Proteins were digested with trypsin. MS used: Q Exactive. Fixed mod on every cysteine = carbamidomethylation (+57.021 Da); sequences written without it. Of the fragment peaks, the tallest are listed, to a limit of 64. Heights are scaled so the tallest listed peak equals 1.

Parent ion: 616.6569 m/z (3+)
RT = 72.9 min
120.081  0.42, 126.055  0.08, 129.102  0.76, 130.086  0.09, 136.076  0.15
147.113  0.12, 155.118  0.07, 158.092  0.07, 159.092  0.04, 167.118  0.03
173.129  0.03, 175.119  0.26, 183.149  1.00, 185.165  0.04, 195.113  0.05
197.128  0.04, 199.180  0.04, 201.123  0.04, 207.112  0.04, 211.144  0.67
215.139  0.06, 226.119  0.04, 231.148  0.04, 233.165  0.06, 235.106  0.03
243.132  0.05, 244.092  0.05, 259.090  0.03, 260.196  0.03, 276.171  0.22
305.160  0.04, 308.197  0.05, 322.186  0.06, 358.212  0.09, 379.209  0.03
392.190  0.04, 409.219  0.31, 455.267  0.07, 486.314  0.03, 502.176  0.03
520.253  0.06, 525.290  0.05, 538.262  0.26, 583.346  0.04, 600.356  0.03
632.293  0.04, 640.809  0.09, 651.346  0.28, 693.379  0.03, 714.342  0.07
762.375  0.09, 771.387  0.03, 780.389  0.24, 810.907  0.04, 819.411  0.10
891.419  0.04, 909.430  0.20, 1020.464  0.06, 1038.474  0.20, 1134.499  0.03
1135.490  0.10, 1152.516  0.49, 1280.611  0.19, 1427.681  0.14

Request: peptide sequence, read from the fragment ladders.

From precursor m/z 616.6569 and charge 3+, the neutral mass comes to 1846.949 Da.

Stepping through the y ions from the C-terminus, beginning from water plus a proton (19.018):
y1 175.119: +156.101 = R
y2 322.186: +147.067 = F
y3 409.219: +87.033 = S
y4 538.262: +129.043 = E
y5 651.346: +113.084 = L/I
y6 780.389: +129.043 = E
y7 909.430: +129.041 = E
y8 1038.474: +129.044 = E
y9 1152.516: +114.042 = N
y10 1280.611: +128.095 = K
y11 1427.681: +147.070 = F
Between the last y ion and the whole peptide (MH+): 420.28 = a gap that this step does not resolve

b ladder, read from the N-terminal end, beginning with a proton (1.007):
b2 211.144: +210.137 = a mass that would fit L/I + P
b3 308.197: +97.053 = P

Across the two ladders, b 308.197 to the complement of y 1427.681: 113.09 = L/I

Putting the steps together: <210.137>PLFKNEEELESFR. This is not a full sequence. Read L as L or I.

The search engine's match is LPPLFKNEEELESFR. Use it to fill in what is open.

Gap 210.137 -> LP (210.137)
Calculated mass 1846.947 Da; observed 1846.949 Da.

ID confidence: 0.99
Fragment assignments: immonium F = 120.081, y1-NH3+ = 158.092, PP-CO internal = 167.118, y1+ = 175.119, a2+ = 183.149, PP internal = 195.113, SF-CO internal = 207.112, b2+ = 211.144, EL-CO internal = 215.139, SF internal = 235.106, EL internal = 243.132, NE internal = 244.092, EE internal = 259.090, FK internal = 276.171, y2-NH3+ = 305.160, b3+ = 308.197, y2+ = 322.186, PLF internal = 358.212, y3-NH3+ = 392.190, y3+ = 409.219, PPLF internal = 455.267, NEEE internal = 502.176, y4-H2O+ = 520.253, y4+ = 538.262, y10-NH3++ = 632.293, y10++ = 640.809, y5+ = 651.346, y11++ = 714.342, y6-H2O+ = 762.375, y6+ = 780.389, y13++ = 819.411, y7-H2O+ = 891.419, y7+ = 909.430, y8-H2O+ = 1020.464, y8+ = 1038.474, y9-H2O+ = 1134.499, y9-NH3+ = 1135.490, y9+ = 1152.516, y10+ = 1280.611, y11+ = 1427.681